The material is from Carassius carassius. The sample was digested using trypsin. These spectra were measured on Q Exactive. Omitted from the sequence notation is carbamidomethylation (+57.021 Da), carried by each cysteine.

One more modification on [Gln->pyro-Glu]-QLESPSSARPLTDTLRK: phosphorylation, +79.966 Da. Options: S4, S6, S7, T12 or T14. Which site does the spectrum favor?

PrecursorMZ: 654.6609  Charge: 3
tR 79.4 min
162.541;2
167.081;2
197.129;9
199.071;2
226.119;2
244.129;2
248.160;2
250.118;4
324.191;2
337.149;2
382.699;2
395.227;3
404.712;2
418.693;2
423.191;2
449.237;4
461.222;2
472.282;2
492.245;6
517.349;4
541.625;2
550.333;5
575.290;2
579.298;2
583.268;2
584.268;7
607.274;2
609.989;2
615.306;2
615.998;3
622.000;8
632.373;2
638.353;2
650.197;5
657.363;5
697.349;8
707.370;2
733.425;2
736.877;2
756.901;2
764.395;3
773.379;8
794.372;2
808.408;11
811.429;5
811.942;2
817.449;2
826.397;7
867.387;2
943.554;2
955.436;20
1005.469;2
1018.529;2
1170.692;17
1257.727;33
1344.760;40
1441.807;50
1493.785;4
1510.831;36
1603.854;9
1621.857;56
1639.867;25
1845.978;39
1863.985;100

Fits S4, not S6: y12 at 1344.760 and y13 at 1441.807. It is S4, and not S7, that fits y11 at 1257.727, y12 at 1344.760 and y13 at 1441.807. y11 at 1257.727, y12 at 1344.760 and y13 at 1441.807: consistent with S4, not with T12. The location is S4: [Gln->pyro-Glu]-QLES[Phospho]PSSARPLTDTLRK.

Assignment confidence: confident, 99%
Fragment annotation:
517.35	y4
632.37	y5
733.43	y6
943.55	y8
472.28	y8 2+
550.33	y9 2+
1170.69	y10
1257.73	y11
1344.76	y12
1441.81	y13
1510.83	y14-H3PO4
1639.87	y15-H3PO4
423.19	b4-H3PO4
607.27	b6-H3PO4
461.22	b9-H3PO4 2+
197.13	a2
622.00	p-H3PO4 3+